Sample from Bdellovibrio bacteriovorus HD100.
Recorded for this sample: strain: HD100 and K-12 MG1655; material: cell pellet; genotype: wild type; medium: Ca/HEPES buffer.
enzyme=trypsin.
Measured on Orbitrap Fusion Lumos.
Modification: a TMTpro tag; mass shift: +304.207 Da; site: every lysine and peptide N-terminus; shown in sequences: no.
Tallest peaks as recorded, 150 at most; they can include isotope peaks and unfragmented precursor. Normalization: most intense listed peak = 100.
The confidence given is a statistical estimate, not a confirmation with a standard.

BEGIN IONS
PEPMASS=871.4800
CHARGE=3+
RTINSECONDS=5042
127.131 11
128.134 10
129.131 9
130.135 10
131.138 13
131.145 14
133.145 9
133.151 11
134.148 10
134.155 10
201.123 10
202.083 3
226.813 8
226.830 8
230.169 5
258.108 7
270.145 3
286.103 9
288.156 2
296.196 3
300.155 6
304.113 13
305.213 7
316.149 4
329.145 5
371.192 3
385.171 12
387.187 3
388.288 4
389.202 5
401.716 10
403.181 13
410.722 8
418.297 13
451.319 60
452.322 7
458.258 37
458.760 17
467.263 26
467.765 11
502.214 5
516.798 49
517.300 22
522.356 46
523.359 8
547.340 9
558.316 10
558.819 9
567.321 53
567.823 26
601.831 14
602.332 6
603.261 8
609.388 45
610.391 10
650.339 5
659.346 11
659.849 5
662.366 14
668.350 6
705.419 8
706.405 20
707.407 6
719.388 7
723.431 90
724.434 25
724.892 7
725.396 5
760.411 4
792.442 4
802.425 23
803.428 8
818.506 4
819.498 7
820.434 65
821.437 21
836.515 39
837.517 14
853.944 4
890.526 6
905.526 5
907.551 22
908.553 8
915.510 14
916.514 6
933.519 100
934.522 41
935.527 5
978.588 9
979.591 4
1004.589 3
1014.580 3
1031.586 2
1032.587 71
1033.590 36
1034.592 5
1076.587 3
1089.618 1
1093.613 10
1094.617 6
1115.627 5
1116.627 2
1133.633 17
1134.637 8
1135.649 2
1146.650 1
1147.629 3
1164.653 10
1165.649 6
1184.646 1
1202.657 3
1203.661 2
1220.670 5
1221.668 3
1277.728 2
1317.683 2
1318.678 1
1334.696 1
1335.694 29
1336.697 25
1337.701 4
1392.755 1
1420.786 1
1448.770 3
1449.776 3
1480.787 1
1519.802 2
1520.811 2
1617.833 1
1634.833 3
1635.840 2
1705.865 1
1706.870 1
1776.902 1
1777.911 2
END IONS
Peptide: IEDGTIVTSDIADAAINSAK, 99%
Molecular formula: C100[13C]14H192N24[15N]4O40
Calculated mass: 2611.4202 Da
Precursor mass error: -0.8 ppm
Matched intensity: 75%
Species: Bdellovibrio bacteriovorus
Order taken from the database: none
Ions assigned: 127.131 is reporter ion | 128.134 is reporter ion | 129.131 is reporter ion | 130.135 is reporter ion | 131.138 is reporter ion | 131.145 is reporter ion | 133.145 is reporter ion | 133.151 is reporter ion | 134.148 is reporter ion | 134.155 is reporter ion | 201.123 is VT internal | 202.083 is NS internal | 258.108 is ADA internal | 270.145 is VTS-H2O internal | 286.103 is TSD-H2O internal | 288.156 is VTS internal | 296.196 is y3-H2O++ | 300.155 is DIA internal | 304.113 is TSD internal | 305.213 is tag ion | 316.149 is SDI internal | 329.145 is ADAA internal | 371.192 is IADA internal | 387.187 is DGTI internal | 403.181 is VTSD internal | 418.297 is b1 | 451.319 is y1 | 452.322 is y1 iso1 | 522.356 is y2 | 523.359 is y2 iso1 | 547.340 is b2 | 609.388 is y3 | 610.391 is y3 iso1 | 662.366 is b3 | 705.419 is y4-H2O | 706.405 is y4-NH3 | 707.407 is y4-NH3 iso1 | 719.388 is b4 | 723.431 is y4 | 724.434 is y4 iso1 | 792.442 is a5 | 802.425 is b5-H2O | 803.428 is b5-H2O iso1 | 818.506 is y5-H2O | 820.434 is b5 | 821.437 is b5 iso1 | 836.515 is y5 | 837.517 is y5 iso1 | 890.526 is y6-NH3 | 905.526 is a6 | 907.551 is y6 | 908.553 is y6 iso1 | 915.510 is b6-H2O | 916.514 is b6-H2O iso1 | 933.519 is b6 | 934.522 is b6 iso1 | 935.527 is b6 iso2 | 978.588 is y7 | 979.591 is y7 iso1 | 1004.589 is a7 | 1014.580 is b7-H2O | 1032.587 is b7 | 1033.590 is b7 iso1 | 1034.592 is b7 iso2 | 1076.587 is y8-NH3 | 1093.613 is y8 | 1094.617 is y8 iso1 | 1115.627 is b8-H2O | 1116.627 is b8-H2O iso1 | 1133.633 is b8 | 1134.637 is b8 iso1 | 1135.649 is b8 iso2 | 1146.650 is y9-H2O | 1147.629 is y9-NH3 | 1164.653 is y9 | 1165.649 is y9 iso1 | 1202.657 is b9-H2O | 1203.661 is b9-H2O iso1 | 1220.670 is b9 | 1221.668 is b9 iso1 | 1277.728 is y10 | 1317.683 is b10-H2O | 1318.678 is b10-H2O iso1 | 1335.694 is b10 | 1336.697 is b10 iso1 | 1337.701 is b10 iso2 | 1392.755 is y11 | 1420.786 is a11 | 1448.770 is b11 | 1449.776 is b11 iso1 | 1519.802 is b12 | 1520.811 is b12 iso1 | 1634.833 is b13 | 1635.840 is b13 iso1 | 1705.865 is b14 | 1706.870 is b14 iso1 | 1776.902 is b15 | 1777.911 is b15 iso1